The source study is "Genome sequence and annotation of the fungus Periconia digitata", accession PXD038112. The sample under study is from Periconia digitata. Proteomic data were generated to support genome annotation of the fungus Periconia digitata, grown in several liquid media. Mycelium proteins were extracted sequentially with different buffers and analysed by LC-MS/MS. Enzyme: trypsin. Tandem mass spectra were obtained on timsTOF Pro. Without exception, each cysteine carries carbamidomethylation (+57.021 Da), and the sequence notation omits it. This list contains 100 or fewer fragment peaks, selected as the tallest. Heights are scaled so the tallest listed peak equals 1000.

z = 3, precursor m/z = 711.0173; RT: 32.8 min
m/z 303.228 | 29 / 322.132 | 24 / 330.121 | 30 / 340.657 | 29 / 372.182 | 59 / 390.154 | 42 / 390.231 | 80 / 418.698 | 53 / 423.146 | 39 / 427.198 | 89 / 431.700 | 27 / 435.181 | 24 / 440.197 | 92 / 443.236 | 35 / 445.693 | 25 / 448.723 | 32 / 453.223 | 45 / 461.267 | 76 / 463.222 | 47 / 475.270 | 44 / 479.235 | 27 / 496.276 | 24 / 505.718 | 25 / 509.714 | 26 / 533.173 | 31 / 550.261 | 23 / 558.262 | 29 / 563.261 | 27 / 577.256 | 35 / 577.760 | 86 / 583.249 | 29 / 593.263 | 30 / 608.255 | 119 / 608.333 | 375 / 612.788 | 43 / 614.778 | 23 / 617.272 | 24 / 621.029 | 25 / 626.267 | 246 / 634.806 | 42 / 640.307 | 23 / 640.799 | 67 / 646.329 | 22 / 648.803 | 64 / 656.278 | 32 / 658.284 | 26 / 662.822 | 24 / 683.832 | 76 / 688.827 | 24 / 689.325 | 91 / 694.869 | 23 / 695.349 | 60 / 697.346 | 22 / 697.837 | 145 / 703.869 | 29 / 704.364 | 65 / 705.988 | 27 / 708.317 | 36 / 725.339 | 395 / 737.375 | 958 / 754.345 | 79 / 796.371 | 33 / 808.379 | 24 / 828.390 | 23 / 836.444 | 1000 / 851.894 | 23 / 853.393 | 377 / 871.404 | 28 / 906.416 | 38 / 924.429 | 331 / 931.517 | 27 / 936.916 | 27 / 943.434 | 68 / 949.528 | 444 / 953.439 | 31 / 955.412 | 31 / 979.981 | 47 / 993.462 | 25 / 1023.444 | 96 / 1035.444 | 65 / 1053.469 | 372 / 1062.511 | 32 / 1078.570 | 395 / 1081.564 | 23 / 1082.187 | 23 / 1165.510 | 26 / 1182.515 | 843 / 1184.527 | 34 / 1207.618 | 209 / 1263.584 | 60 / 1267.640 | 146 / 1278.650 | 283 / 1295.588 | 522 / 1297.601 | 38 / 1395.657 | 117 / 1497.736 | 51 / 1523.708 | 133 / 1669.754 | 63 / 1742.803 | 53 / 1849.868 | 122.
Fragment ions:
| m/z | ion |
|---|---|
| 390.23 | y4 |
| 461.27 | y5 |
| 608.33 | y6 |
| 737.38 | y7 |
| 836.44 | y8 |
| 949.53 | y9 |
| 475.27 | y9²⁺ |
| 1078.57 | y10 |
| 1207.62 | y11 |
| 1278.65 | y12 |
| 626.27 | b6 |
| 725.34 | b7 |
| 853.39 | b8 |
| 427.20 | b8²⁺ |
| 924.43 | b9 |
| 1053.47 | b10 |
| 1182.52 | b11 |
| 1295.59 | b12 |
| 697.84 | b13²⁺ |
| 1523.71 | b14 |
| 871.40 | b16²⁺ |
| 943.43 | b18²⁺ |
| 931.52 | y9-H2O |
| 695.35 | y13-NH3²⁺ |
| 608.26 | b6-H2O |
| 708.32 | b7-NH3 |
| 906.42 | b9-H2O |
| 1035.44 | b10-H2O |
| 583.25 | b11-NH3²⁺ |
| 688.83 | b13-H2O²⁺ |
| 689.33 | b13-NH3²⁺ |
| 435.18 | int. EFAS |
Leading candidate: VHGMSNVQAEELVEFASGVK (secure)
Modified residues: none; Molecular formula: C92H147N25O31S; Intensity explained: 74%; Observed mass: 2130.030 Da; Stretches of unproven order: V1-N6, S17-G18, V19-K20